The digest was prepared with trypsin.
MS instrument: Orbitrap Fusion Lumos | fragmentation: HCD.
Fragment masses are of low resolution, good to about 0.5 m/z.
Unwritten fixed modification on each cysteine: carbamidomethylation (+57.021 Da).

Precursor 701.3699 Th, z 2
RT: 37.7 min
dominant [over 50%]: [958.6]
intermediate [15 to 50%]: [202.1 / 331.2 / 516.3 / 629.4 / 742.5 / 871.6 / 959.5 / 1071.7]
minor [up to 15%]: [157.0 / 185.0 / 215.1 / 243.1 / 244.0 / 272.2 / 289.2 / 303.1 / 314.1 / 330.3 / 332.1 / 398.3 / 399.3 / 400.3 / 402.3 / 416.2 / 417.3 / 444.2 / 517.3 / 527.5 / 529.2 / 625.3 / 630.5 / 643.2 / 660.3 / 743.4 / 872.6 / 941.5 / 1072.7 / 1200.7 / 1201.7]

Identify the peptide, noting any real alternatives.
1. SNEISELLNINR, 0.99

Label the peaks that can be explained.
[(185.0, "b2-17"), (202.1, "b2"), (272.2, "y2-17"), (289.2, "y2"), (303.1, "a3"), (314.1, "b3-17"), (331.2, "b3"), (402.3, "y3"), (416.2, "a4"), (444.2, "b4"), (516.3, "y4"), (517.3, "y4+i"), (527.5, "y9-18^2"), (629.4, "y5"), (630.5, "y5+i"), (643.2, "b6-17"), (660.3, "b6"), (742.5, "y6"), (743.4, "y6+i"), (871.6, "y7"), (872.6, "y7+i"), (941.5, "y8-17"), (958.6, "y8"), (959.5, "y8+i"), (1071.7, "y9"), (1072.7, "y9+i"), (1200.7, "y10"), (1201.7, "y10+i")]

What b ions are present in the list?
b2, b3, b4 and b6.

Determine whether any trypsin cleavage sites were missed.
Count: 0.

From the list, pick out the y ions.
y2, y3, y4, y5, y6, y7, y8, y9 and y10.

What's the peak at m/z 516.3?
m/z 516.3: y4, the last 4 residues (NINR), charge 1+.